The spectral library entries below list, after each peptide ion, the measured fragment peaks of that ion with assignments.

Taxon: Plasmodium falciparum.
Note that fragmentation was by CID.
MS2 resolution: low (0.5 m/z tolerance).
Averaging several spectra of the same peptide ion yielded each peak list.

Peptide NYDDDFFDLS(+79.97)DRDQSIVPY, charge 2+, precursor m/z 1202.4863
361.38 | 32%
378.31 | 91% [y3]
440.24 | 21%
580.40 | 20%
601.48 | 27%
623.22 | 25% [b5]
624.35 | 24%
639.47 | 24%
640.46 | 23%
666.53 | 23%
686.96 | 23% [y11^2+]
698.62 | 20%
699.64 | 33%
701.30 | 21%
753.42 | 19% [b6-17]
770.39 | 27% [b6]
786.52 | 21%
809.77 | 22%
839.72 | 22%
859.68 | 21%
864.58 | 27%
866.60 | 20%
867.56 | 26%
876.70 | 26%
899.54 | 20% [b7-18]
917.54 | 27% [b7]
923.94 | 20%
940.76 | 23%
950.96 | 23%
956.64 | 31%
959.70 | 25%
965.40 | 30%
968.17 | 21%
975.68 | 29%
977.72 | 26% [y8]
980.45 | 24%
1006.45 | 58% [y16^2+]
1008.84 | 23%
1011.79 | 42%
1012.56 | 23%
1014.87 | 100% [b17-98^2+ or y17-98^2+]
1016.16 | 47%
1027.27 | 19%
1034.80 | 22%
1037.88 | 21%
1057.69 | 20%
1058.65 | 26%
1060.20 | 20%
1063.75 | 42%
1086.96 | 37%
1092.66 | 37% [y9]
1104.64 | 36%
1112.04 | 43% [b18^2+]
1127.47 | 30% [b9-18]
1130.18 | 35%
1136.60 | 31%
1144.89 | 24%
1145.62 | 24% [b9 or y18^2+]
1146.62 | 20%
1147.70 | 32%
1153.84 | 41% [p-98^2+]
1156.66 | 21%
1158.73 | 21%
1159.76 | 30%
1162.91 | 30%
1166.69 | 33%
1210.51 | 20%
1233.82 | 23%
1241.59 | 24% [y10-18]
1253.19 | 22%
1259.75 | 62% [y10]
1274.91 | 28% [y11-98]
1276.69 | 22%
1281.55 | 26%
1285.58 | 32%
1289.23 | 30%
1328.75 | 21%
1342.42 | 37%
1356.75 | 24%
1382.49 | 24%
1387.26 | 26%
1389.85 | 38% [y12-98]
1395.39 | 21%
1423.18 | 23%
1438.97 | 26%
1451.55 | 30%
1461.09 | 22%
1488.91 | 21%
1531.34 | 19%
1563.91 | 22%
1567.35 | 22%
1577.66 | 32%
1578.87 | 21%
1609.63 | 24%
1627.20 | 24%
1634.90 | 21% [y13]
1664.53 | 29%
1826.77 | 22% [b14]
1929.02 | 37% [b16-98]
1930.02 | 20% [b16-98 M+1]
Reliability: near certain